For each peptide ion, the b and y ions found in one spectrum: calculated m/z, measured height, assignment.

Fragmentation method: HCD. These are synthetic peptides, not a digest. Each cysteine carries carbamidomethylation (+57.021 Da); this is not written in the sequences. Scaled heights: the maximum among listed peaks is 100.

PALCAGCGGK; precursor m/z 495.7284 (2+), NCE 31
147.113	7.18 y1
169.097	100.00 b2
204.134	3.53 y2
261.156	8.30 y3
282.181	27.66 b3
355.141	5.58 y7 2+
411.683	4.75 y8 2+
421.186	9.07 y4
442.212	17.15 b4
447.202	1.35 y9 2+
478.208	34.99 y5
513.249	4.47 b5
549.245	49.63 y6
570.270	0.86 b6
709.276	94.48 y7
730.301	1.03 b7
822.360	91.75 y8
844.344	0.94 b9
893.397	66.46 y9

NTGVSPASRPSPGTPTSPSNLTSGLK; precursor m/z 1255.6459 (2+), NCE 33
147.113	23.97 y1
216.098	60.35 b2
260.197	19.13 y2
273.119	46.12 b3
317.218	59.28 y3
372.188	29.57 b4
404.250	100.00 y4
459.220	21.46 b5
505.298	94.68 y5
556.273	4.96 b6
618.382	30.37 y6
627.310	3.23 b7
732.425	21.86 y7
754.379	2.74 b16 2+
819.457	6.70 y8
846.421	2.99 b18 2+
870.443	56.79 b9
898.979	3.13 y18 2+
916.510	82.67 y9
942.495	9.45 y19 2+
946.958	7.60 b20 2+
967.496	1.96 b10
1003.542	32.79 y10
1026.540	43.24 y21 2+
1054.528	42.60 b11
1070.056	23.95 y22 2+
1104.589	4.97 y11
1119.590	7.87 y23 2+
1126.051	5.38 b24 2+
1182.593	4.68 b25 2+
1198.624	7.82 y25 2+
1201.642	57.71 y12
1208.602	10.92 b13
1302.690	4.14 y13
1309.650	76.12 b14
1359.711	3.29 y14
1456.764	18.01 y15
1507.750	17.22 b16
1594.782	37.70 b17
1640.849	13.10 y17
1778.867	5.24 b19
1796.950	3.19 y18
1892.910	5.80 b20

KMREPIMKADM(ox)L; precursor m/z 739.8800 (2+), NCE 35
132.102	31.40 y1
260.143	14.86 b2
279.137	25.51 y2
394.164	15.51 y3
416.244	17.18 b3
507.783	22.99 b8 2+
543.302	53.77 b9 2+
545.286	23.27 b4
600.815	71.22 b10 2+
642.339	100.00 b5
674.333	20.45 b11 2+
755.423	41.88 b6
886.464	70.67 b7
1014.559	46.23 b8
1085.596	15.81 b9
1200.623	22.54 b10